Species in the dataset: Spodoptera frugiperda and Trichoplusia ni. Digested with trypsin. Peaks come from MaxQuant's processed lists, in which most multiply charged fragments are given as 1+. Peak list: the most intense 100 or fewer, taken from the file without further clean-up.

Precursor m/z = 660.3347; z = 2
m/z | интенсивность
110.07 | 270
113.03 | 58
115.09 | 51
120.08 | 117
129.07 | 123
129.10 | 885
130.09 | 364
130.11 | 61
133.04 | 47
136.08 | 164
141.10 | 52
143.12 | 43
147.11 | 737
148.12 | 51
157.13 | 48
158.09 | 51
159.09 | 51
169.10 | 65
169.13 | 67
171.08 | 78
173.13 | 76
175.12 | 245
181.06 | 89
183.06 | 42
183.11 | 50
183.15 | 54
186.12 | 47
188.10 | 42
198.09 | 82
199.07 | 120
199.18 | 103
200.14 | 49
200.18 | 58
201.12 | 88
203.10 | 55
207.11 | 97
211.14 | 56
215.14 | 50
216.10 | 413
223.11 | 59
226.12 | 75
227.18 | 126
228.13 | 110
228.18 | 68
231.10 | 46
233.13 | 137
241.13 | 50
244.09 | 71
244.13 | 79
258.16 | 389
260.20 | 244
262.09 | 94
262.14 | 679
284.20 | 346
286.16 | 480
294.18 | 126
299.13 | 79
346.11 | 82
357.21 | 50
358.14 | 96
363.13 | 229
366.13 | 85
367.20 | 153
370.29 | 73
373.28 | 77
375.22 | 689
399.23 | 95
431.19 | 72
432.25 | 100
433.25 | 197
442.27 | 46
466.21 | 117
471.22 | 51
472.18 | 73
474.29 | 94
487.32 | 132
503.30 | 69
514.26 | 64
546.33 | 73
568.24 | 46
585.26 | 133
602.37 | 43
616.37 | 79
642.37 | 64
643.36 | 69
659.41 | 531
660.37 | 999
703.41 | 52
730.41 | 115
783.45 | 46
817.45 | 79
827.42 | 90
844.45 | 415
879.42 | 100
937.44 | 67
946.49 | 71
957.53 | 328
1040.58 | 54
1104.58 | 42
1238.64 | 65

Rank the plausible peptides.
1) TNM[+15.9949]INNENLLK [99%]

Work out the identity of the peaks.
y1-H2O at 129.10, y1-NH3 at 130.09, y1-H2O isotope at 130.11, y1 at 147.11, y1 isotope at 148.12, a2 at 188.10, b2-H2O at 198.09, b2-NH3 at 199.07, b2 at 216.10, y2 at 260.20, b3-CH4SO at 299.13, b3-NH3 at 346.11, internal NNE at 358.14, b3 at 363.13, y3 at 373.28, internal INNE at 471.22, internal NNEN at 472.18, y4 at 487.32, y5 at 616.37, y6 at 730.41, y7-NH3 at 827.42, y7 at 844.45, y8 at 957.53, y9-CH4SO at 1040.58, y9 at 1104.58

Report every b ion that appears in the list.
b2 and b3.

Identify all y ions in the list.
y1, y2, y3, y4, y5, y6, y7, y8 and y9.

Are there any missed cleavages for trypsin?
None were missed.

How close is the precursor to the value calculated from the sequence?
Computed m/z 660.3348, giving -0.2 ppm error.